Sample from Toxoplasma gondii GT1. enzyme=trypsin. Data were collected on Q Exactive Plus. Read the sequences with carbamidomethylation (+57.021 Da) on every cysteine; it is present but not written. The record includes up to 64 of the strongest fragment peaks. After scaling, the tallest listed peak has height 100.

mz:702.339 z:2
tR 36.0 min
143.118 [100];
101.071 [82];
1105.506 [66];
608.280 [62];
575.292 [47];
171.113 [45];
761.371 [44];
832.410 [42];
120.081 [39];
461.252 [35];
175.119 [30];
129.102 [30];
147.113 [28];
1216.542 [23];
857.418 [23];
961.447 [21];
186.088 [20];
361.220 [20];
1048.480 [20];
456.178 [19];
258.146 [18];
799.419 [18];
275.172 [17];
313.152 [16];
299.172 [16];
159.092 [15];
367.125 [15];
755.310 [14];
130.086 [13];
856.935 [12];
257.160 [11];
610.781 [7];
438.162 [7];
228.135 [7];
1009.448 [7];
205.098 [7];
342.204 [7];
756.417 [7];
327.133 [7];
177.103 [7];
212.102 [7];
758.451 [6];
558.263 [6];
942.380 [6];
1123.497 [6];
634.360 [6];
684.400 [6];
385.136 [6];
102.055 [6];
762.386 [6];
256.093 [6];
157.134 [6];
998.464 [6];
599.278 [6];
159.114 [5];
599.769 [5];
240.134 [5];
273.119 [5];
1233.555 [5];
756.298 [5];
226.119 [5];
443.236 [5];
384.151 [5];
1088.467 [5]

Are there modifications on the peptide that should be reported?
No modifications to list.

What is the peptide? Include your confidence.
AVQGSEAWNWQK [secure, 99%]

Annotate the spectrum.
101.07 is Q immonium; 102.06 is E immonium; 129.10 is y1-H2O+; 130.09 is y1-NH3+; 143.12 is a2+; 147.11 is y1+; 159.09 is W immonium; 171.11 is b2+; 186.09 is int(QG); 228.14 is int(VQ); 257.16 is y2-H2O+; 258.15 is y2-NH3+; 273.12 is int(QGS); 275.17 is y2+; 299.17 is b3+; 461.25 is y3+; 558.26 is y4-NH3+; 575.29 is y4+; 608.28 is y10-H2O++; 761.37 is y5+; 832.41 is y6+; 961.45 is y7+; 1048.48 is y8+; 1088.47 is y9-NH3+; 1105.51 is y9+; 1216.54 is y10-NH3+; 1233.56 is y10+

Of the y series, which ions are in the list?
y1, y2, y3, y4, y5, y6, y7, y8, y9 and y10.

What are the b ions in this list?
b2 and b3.

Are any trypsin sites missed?
No, none.